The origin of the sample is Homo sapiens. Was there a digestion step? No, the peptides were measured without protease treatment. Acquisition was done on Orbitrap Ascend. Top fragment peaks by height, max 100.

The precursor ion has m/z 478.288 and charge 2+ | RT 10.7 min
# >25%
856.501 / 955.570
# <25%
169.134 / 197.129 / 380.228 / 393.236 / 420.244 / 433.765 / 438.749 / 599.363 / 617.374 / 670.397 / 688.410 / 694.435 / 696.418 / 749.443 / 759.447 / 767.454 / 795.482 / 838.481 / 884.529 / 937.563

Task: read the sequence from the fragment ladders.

Precursor (2+) at m/z 478.288: neutral mass 954.561 Da.

y ladder (C-terminus first), start = water + proton (19.018):
y? 617.374: +598.356 = a stretch that the mass alone does not identify
y? 688.410: +71.036 = A
y? 759.447: +71.037 = A
y? 856.501: +97.054 = P
Intact peptide (MH+) less the final y ion: 99.07 = V

b-ion series, N-terminus onward, starting at 1.007 (a proton):
b2 197.129: +196.122 = tentatively P + V, order unknown
b? 694.435: +497.306 = a stretch that the mass alone does not identify
b? 795.482: +101.047 = T
Last b ion to whole peptide (MH+, less water): 142.08 = possibly A + A

Joining the ladders at b 694.435 and y 617.374: 355.23 = a stretch that the mass alone does not identify

Putting the steps together: VPAA[355.23 Da]T[142.08 Da]. This is not a full sequence.

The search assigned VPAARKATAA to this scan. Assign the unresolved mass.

355.23 Da is RKA, whose residues add up to 355.233.
142.08 Da is AA, whose residues add up to 142.074.
The peptide's calculated mass is 954.561 Da.

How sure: almost certain, 99%
Ions assigned: 617.374 (y6), 688.410 (y7), 759.447 (y8), 380.228 (y8^2), 856.501 (y9), 197.129 (b2), 694.435 (b7), 795.482 (b8), 433.765 (b9^2), 599.363 (y6-H2O), 670.397 (y7-H2O), 420.244 (y9-NH3^2), 169.134 (a2), 955.570 (prec)